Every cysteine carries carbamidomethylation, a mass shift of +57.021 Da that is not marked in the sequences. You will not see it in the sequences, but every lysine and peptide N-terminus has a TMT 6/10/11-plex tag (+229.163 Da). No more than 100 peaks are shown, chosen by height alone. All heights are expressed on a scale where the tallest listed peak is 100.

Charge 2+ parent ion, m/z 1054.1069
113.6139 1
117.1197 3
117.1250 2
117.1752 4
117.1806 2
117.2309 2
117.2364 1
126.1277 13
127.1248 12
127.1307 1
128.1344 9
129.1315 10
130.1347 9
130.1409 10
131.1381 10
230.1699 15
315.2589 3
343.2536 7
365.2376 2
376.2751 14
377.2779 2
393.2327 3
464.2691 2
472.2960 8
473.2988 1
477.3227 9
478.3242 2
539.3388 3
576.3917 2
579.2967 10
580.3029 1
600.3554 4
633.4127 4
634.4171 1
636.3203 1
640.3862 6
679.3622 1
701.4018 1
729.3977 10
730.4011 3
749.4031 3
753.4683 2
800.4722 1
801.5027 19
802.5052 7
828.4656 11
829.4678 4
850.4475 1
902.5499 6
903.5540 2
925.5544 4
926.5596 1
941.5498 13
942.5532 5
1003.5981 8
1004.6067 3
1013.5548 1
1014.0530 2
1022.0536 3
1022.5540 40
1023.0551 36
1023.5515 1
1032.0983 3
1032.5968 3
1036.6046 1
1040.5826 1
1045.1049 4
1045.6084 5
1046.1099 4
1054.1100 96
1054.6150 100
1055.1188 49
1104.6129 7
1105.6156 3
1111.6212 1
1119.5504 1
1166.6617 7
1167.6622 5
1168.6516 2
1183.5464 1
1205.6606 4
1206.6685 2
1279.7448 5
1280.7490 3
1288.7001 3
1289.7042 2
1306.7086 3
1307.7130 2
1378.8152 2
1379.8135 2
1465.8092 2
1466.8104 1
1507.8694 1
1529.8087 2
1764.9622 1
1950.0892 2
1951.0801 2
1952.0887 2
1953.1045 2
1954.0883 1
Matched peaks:
  376.28 y1 +K
  477.32 y2 +T
  576.39 y3 +V
  633.41 y4 +G
  801.50 y6 +PA
  902.55 y7 +T
  1003.60 y8 +T
  1166.66 y9 +Y
  1279.74 y10 +L
  1378.82 y11 +V
  1507.87 y12 +E
  1764.96 y14 +EQ
  343.25 b1 +I
  472.30 b2 +E
  600.36 b3 +Q
  729.40 b4 +E
  828.47 b5 +V
  941.55 b6 +L
  1104.61 b7 +Y
  1205.66 b8 +T
  1306.71 b9 +T
  1288.70 b9-18
  315.26 a1
  701.40 a4
  800.47 a5
  1045.10 precursor-18(2+)
  1054.11 precursor(2+)
  230.17 tag ion
  126.13 reporter ion
  127.12 reporter ion
  127.13 reporter ion
  128.13 reporter ion
  129.13 reporter ion
  130.13 reporter ion
  130.14 reporter ion
  131.14 reporter ion
  377.28 y1 13C
  473.30 b2 13C
  478.32 y2 13C
  634.42 y4 13C
  730.40 b4 13C
  802.51 y6 13C
  829.47 b5 13C
  903.55 y7 13C
  942.55 b6 13C
  1004.61 y8 13C
  1045.61 precursor-18(2+) 13C
  1046.11 precursor-18(2+) 13C2
  1054.62 precursor(2+) 13C
  1055.12 precursor(2+) 13C2
  1105.62 b7 13C
  1167.66 y9 13C
  1206.67 b8 13C
  1280.75 y10 13C
  1289.70 b9-18 13C
  1307.71 b9 13C
  1379.81 y11 13C
First choice: IEQEVLYTTPAGVTK
Assignment confidence: confident
Runners-up: nothing close
PTMs: only the fixed ones; Calculated mass: 2106.1978 Da; Share of listed intensity explained: 77%; Precursor neutral mass: 2106.199 Da
Further peaks fit a co-eluting peptide: YADGLTM[+15.9949]ADTAITYK/2 at m/z 1054.55, with b2 464.27, y2 539.34, b3 579.30, b4 636.32, y3 640.39, b5 749.40, y4 753.47, b6 850.45, y6 925.55, y7 1040.58, y8 1111.62, b9 1183.55, y12 1529.81

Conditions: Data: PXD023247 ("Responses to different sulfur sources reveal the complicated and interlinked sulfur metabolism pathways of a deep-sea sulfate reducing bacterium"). Taxonomy: Oceanidesulfovibrio marinus. Experimental condition: run type: fraction series; strain: CS1; material: cells. Cleaved with trypsin. Spectra were acquired by HCD fragmentation; the instrument was Q Exactive Plus.